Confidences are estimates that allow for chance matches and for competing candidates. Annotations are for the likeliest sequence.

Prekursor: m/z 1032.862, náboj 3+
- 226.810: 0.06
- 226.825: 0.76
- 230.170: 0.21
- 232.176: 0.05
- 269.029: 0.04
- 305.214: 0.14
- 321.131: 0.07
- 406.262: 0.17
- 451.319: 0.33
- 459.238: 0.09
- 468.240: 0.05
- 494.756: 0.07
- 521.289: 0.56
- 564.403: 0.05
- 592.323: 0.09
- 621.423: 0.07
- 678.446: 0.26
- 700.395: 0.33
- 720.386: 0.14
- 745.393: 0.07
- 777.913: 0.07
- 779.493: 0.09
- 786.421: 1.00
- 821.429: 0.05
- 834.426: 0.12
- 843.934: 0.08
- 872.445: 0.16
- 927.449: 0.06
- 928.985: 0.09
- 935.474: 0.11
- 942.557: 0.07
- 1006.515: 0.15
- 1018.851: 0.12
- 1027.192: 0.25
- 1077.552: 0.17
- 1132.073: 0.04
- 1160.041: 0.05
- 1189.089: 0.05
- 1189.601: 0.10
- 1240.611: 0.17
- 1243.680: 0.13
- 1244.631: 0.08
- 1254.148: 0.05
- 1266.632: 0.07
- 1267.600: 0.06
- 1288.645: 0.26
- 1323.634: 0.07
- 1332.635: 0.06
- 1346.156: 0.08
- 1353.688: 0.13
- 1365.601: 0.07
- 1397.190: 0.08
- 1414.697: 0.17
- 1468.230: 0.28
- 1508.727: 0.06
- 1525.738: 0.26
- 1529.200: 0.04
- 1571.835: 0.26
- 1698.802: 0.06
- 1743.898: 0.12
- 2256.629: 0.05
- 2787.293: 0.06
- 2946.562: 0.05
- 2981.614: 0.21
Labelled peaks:
451.319	y1+
564.403	y2+
621.423	y3+
678.446	y4+
779.493	y5+
942.557	y6+
1243.680	y9+
700.395	y10++
1571.835	y12+
786.421	y12++
843.934	y13++
872.445	y14++
928.985	y15++
1132.073	y19++
1189.089	y20++
1288.645	y22++
1346.156	y23++
406.262	b1+
521.289	b2+
592.323	b3+
720.386	b4+
834.426	b5+
935.474	b6+
1006.515	b7+
1077.552	b8+
1240.611	b9+
1353.688	b10+
1525.738	b12+
927.449	b15++
1323.634	b23++
777.913	y12-NH3++
1508.727	b12-NH3+
1027.192	parent-NH3+++
305.214	whole tag
Candidate peptides:
#1 [TMTpro]-TDAQNTAAYIGN[Deamidated]GDRAETYTGGLK[TMTpro]	99%
Share of listed intensity explained: 65% | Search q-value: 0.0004 | Order not shown by the fragments: G13-D14, A16-T18

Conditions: Proteolysis was carried out with trypsin. Instrument: Orbitrap Fusion Lumos.